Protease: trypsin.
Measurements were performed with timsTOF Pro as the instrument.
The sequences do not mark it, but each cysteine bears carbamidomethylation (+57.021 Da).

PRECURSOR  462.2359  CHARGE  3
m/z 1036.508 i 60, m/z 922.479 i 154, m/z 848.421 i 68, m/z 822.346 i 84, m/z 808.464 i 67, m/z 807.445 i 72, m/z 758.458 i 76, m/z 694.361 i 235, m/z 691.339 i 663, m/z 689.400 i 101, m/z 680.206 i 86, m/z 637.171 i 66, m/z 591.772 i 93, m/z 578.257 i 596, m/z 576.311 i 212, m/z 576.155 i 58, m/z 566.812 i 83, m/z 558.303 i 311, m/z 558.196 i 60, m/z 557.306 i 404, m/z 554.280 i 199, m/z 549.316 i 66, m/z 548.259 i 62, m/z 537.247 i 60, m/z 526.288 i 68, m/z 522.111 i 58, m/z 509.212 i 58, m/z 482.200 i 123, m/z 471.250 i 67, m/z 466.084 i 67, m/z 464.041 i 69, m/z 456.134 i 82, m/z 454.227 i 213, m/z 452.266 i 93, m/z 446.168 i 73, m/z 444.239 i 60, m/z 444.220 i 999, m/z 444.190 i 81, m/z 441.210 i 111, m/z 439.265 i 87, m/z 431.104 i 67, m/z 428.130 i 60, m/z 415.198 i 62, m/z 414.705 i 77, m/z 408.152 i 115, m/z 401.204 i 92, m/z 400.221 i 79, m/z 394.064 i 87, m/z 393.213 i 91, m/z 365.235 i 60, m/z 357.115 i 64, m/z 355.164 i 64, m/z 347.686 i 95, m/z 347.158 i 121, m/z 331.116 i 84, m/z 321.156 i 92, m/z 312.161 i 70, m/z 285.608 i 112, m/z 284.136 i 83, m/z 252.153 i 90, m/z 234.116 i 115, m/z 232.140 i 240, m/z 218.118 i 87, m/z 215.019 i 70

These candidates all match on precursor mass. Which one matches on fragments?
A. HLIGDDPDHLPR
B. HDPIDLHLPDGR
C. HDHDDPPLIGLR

Option: B; peptide: HDPIDLHLPDGR.

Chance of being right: 99%
Explained peaks: 232.140 [y2], 347.686 [y6^2], 414.705 [b7^2], 444.220 [y4], 471.250 [b8^2], 557.306 [y5], 558.303 [y10-NH3^2], 566.812 [y10^2], 576.311 [internal PIDLH], 578.257 [b5], 689.400 [internal PIDLHL], 691.339 [b6], 694.361 [y6], 807.445 [y7], 922.479 [y8]